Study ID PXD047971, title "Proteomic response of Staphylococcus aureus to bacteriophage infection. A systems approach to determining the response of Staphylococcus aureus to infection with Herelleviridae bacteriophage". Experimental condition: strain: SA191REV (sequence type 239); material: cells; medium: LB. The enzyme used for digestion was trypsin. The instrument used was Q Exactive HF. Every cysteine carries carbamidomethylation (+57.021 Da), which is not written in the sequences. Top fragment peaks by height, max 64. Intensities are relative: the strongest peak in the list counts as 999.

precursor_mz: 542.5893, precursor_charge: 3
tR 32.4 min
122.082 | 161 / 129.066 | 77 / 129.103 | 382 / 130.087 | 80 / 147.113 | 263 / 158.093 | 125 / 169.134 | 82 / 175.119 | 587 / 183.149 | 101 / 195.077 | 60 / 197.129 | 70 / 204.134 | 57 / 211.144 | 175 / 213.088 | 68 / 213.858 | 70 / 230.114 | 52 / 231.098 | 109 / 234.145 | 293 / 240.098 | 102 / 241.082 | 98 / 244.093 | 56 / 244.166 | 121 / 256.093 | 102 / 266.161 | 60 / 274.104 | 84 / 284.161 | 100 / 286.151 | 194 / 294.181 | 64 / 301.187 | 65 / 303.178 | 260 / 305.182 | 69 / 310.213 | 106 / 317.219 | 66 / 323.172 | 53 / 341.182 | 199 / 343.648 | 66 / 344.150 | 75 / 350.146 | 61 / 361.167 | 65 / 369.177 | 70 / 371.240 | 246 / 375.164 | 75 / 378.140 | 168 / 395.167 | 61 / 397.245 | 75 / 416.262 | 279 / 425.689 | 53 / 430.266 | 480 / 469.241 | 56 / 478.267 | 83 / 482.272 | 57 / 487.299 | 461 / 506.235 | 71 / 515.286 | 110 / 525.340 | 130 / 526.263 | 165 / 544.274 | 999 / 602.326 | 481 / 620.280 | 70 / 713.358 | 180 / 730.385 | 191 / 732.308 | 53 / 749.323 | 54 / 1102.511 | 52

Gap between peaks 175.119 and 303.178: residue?
That is a gap of 128.059, so it matches glutamine (Q) (residue mass 128.059).

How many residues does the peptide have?
Peptide length = 13 residues.

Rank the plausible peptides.
EEHKNEEQDAIQR (99%)

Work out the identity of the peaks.
- 175.119: y1
- 303.178: y2
- 416.262: y3
- 487.299: y4
- 602.326: y5
- 730.385: y6
- 1102.511: y9
- 158.093: y1-NH3
- 286.151: y2-NH3
- 713.358: y6-NH3
- 241.082: b2-H2O
- 378.140: b3-H2O
- 506.235: b4-H2O
- 620.280: b5-H2O
- 749.323: b6-H2O
- 375.164: b6-H2O²⁺
- 231.098: a2

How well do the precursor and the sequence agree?
By calculation the m/z is 542.5887, which means an error of +1.2 ppm.

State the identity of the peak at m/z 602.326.
m/z 602.326 = y5; the last 5 residues (DAIQR), charge 1+.

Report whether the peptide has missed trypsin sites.
1; cleavage was missed after K4.

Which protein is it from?
SpoIIIE family cell division protein (sftA, A0AB72YSG8), residues 312 to 324 (other genes whose proteins hold it: 18).